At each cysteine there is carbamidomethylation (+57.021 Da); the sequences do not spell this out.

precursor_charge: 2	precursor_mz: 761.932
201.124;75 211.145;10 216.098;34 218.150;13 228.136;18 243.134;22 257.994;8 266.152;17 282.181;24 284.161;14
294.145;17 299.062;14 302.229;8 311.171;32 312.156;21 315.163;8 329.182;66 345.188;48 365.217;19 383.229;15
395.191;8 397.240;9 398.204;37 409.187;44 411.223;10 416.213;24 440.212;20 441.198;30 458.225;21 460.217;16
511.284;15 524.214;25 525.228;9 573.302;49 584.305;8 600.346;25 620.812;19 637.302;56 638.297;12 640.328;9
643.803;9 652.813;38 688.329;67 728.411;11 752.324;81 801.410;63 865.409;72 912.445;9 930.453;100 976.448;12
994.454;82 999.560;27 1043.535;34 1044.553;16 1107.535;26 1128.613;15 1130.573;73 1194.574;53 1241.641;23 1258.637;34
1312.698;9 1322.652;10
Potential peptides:
- LPALEGTLQPQK(lac)R	0.40
Peak labels:
| m/z | ion |
|---|---|
| 600.346 | y4 |
| 728.411 | y5 |
| 999.560 | y8 |
| 1128.613 | y9 |
| 1312.698 | y11 |
| 211.145 | b2 |
| 282.181 | b3 |

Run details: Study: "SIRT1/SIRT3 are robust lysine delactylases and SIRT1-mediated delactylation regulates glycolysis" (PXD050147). Species sampled: Homo sapiens. The study asks whether the sirtuins SIRT1 and SIRT3 remove lysine lactylation (Kla) and which proteins they target. Proteins from wild-type, SIRT1 knockout and SIRT3 knockout HepG2 cells were digested, and lactylated or acetylated peptides were enriched with pan-specific antibodies and quantified. Conditions of this sample: strain: HepG2; material: cells; health: hepatoblastoma; genotype: SIRT1 knockout; extract: lysine lactylation peptide enrichment (pan anti-Kla). Proteins were digested with trypsin. The mass spectrometer used was Q Exactive HF, with HCD as the fragmentation method.